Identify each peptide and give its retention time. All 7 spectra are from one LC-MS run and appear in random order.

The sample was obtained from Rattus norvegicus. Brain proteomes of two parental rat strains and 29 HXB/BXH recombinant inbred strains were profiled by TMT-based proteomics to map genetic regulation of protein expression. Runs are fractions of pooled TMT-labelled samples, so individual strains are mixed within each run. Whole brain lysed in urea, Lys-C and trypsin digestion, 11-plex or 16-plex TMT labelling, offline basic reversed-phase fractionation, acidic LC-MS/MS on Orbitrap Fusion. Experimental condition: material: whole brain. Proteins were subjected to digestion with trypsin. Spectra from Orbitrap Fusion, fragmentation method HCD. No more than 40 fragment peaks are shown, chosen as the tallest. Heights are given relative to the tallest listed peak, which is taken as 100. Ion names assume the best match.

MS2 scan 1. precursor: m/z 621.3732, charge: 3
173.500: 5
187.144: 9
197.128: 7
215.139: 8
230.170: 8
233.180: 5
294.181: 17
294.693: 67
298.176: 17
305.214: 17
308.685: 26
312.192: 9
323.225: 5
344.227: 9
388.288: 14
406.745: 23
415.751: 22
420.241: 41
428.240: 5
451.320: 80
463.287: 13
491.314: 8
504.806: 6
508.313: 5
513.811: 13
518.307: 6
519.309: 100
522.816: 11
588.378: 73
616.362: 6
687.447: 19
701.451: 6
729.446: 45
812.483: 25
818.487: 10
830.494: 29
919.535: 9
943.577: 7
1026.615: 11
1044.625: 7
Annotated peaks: 519.309 -> b2, 451.320 -> y1, 588.378 -> y2, 294.693 -> y2 2+, 729.446 -> b4, 420.241 -> b1, 830.494 -> b5, 812.483 -> b5-H2O, 687.447 -> y3, 305.214 -> tag ion, 294.181 -> int. PLT-H2O, 1026.615 -> b7-H2O, 818.487 -> y4, 312.192 -> int. PLT, 344.227 -> y3 2+, 187.144 -> int. LT-CO, 919.535 -> y5, 491.314 -> a2, 215.139 -> int. LT, 1044.625 -> b7, 197.128 -> int. VP, 943.577 -> b6, 701.451 -> a4, 616.362 -> b3
Matches:
1) [TMTpro]-DVPLTLTMVHK[TMTpro] | 99%
Retention time: 77.7 min

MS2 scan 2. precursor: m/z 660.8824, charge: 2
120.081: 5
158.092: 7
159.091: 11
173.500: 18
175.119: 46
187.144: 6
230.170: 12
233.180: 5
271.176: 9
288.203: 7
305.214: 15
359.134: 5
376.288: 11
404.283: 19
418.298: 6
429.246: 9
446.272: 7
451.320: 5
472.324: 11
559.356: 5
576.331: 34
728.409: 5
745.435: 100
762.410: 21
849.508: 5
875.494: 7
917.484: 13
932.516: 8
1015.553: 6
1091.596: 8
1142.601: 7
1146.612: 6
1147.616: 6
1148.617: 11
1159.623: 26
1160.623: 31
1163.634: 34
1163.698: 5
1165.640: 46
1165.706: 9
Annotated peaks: 745.435 -> y6, 175.119 -> y1, 576.331 -> b3, 762.410 -> b4, 404.283 -> b1, 305.214 -> tag ion, 917.484 -> y8, 159.091 -> imm W, 376.288 -> a1, 429.246 -> y4-NH3, 271.176 -> y2-NH3, 932.516 -> b6, 158.092 -> y1-NH3, 288.203 -> y2, 446.272 -> y4, 875.494 -> b5, 1015.553 -> b7-H2O, 559.356 -> y5, 359.134 -> int. GDW, 728.409 -> y6-NH3
Matches:
1) [TMTpro]-VGDWLGTIR | 99%
Retention time: 81.5 min

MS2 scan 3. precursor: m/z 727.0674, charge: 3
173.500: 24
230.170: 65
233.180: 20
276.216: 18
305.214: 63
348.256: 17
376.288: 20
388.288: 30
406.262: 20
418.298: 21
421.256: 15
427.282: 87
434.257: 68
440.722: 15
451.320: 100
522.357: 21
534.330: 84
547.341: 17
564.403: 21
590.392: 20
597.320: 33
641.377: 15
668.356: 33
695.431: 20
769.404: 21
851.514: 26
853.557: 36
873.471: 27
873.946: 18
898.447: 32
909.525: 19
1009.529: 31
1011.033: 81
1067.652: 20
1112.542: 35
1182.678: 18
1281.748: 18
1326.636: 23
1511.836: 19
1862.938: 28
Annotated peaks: 451.320 -> y1, 427.282 -> y4 2+, 534.330 -> y6 2+, 434.257 -> b1, 305.214 -> tag ion, 853.557 -> y4, 1112.542 -> b7, 597.320 -> b2, 668.356 -> b3, 898.447 -> b5, 873.471 -> y12 2+, 1326.636 -> b9, 769.404 -> b4, 590.392 -> y2-NH3, 406.262 -> a1, 1067.652 -> y6, 1511.836 -> y10, 1281.748 -> y8, 1182.678 -> y7, 641.377 -> y8 2+
Matches:
1) [TMTpro]-EYATEVDVDFVRK[TMTpro] | 99%
Retention time: 67.5 min

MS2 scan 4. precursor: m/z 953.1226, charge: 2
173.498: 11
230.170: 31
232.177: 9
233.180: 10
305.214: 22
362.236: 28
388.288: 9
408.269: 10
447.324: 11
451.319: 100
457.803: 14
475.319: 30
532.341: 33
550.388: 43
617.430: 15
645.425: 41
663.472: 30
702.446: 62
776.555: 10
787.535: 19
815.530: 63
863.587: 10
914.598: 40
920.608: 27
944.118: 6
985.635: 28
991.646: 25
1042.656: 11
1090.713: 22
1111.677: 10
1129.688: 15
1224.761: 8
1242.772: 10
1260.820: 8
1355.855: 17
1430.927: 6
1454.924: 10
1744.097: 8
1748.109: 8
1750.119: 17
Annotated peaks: 451.319 -> y1, 815.530 -> b6, 702.446 -> b5, 550.388 -> y2, 645.425 -> b4, 914.598 -> b7, 532.341 -> b3, 663.472 -> y3, 475.319 -> b2, 362.236 -> b1, 985.635 -> b8, 920.608 -> y6, 991.646 -> y7, 1090.713 -> y8, 305.214 -> tag ion, 787.535 -> a6, 1355.855 -> b12, 1129.688 -> b10, 617.430 -> a4, 447.324 -> a2, 1042.656 -> b9, 776.555 -> y4, 1242.772 -> b11, 1454.924 -> b13, 1111.677 -> b10-H2O, 863.587 -> y5, 1224.761 -> b11-H2O, 1260.820 -> y10, 944.118 -> p-H2O 2+, 1430.927 -> y12
Matches:
1) [TMTpro]-GLGLGIVAGSLLVK[TMTpro] | 99%
Retention time: 97.6 min

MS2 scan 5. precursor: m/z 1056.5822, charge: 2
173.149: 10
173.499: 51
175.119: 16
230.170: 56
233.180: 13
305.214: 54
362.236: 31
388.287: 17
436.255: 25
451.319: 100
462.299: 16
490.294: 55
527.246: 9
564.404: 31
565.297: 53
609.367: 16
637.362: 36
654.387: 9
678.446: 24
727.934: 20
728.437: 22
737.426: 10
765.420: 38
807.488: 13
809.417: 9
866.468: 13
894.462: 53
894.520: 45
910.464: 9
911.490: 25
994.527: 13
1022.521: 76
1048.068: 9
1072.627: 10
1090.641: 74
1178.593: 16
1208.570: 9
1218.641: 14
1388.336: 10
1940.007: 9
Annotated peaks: 451.319 -> y1, 1022.521 -> b6, 1090.641 -> y7, 490.294 -> b2, 305.214 -> tag ion, 894.462 -> b5, 894.520 -> y5, 765.420 -> b4, 637.362 -> b3, 362.236 -> b1, 564.404 -> y2, 678.446 -> y3, 609.367 -> a3, 462.299 -> a2, 1218.641 -> b8, 994.527 -> a6, 866.468 -> a5, 807.488 -> y4, 1072.627 -> y7-H2O, 737.426 -> a4, 527.246 -> int. PVSEN, 1048.068 -> p-NH3 2+
Matches:
1) [TMTpro]-GQFQEQPVSENLK[TMTpro] | 99%
Retention time: 47.9 min

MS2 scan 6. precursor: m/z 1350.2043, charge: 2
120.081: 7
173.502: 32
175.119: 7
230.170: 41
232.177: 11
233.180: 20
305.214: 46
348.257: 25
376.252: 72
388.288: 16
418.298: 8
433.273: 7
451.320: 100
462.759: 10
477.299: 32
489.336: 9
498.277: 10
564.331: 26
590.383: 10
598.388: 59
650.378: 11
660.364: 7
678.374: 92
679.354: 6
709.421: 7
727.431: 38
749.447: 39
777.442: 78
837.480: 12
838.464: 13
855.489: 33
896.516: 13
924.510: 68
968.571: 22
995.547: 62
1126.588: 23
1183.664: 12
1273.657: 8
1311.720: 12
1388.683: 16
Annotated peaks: 451.320 -> y1, 678.374 -> b4, 777.442 -> b5, 376.252 -> b1, 924.510 -> b6, 995.547 -> b7, 598.388 -> y2, 305.214 -> tag ion, 749.447 -> a5, 727.431 -> y3, 855.489 -> y4, 477.299 -> b2, 564.331 -> b3, 348.257 -> a1, 1126.588 -> b8, 968.571 -> y5, 1388.683 -> b10, 896.516 -> a6, 838.464 -> y4-NH3, 837.480 -> y4-H2O, 1311.720 -> y8, 1183.664 -> y7, 650.378 -> a4, 1273.657 -> b9, 120.081 -> imm F, 709.421 -> y3-H2O, 660.364 -> b4-H2O
Matches:
1) [TMTpro]-ATSNVFAMFDQSQIQEFK[TMTpro] | 99%
Retention time: 95.4 min

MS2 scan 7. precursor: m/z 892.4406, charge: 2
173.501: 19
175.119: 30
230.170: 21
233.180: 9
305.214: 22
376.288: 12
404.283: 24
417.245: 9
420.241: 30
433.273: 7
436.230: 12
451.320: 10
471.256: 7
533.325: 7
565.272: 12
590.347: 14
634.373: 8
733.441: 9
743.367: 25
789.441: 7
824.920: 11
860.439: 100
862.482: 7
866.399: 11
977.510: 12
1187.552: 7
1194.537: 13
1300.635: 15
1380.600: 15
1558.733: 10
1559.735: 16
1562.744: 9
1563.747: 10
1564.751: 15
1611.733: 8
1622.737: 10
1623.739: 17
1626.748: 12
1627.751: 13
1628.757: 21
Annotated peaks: 175.119 -> y1, 404.283 -> b1, 305.214 -> tag ion, 1380.600 -> y12, 590.347 -> b3, 1194.537 -> y10, 436.230 -> y3, 376.288 -> a1, 565.272 -> y4, 866.399 -> y7, 789.441 -> b5
Matches:
1) [TMTpro]-VGEAQETAEEFNR | 99%
Retention time: 40.9 min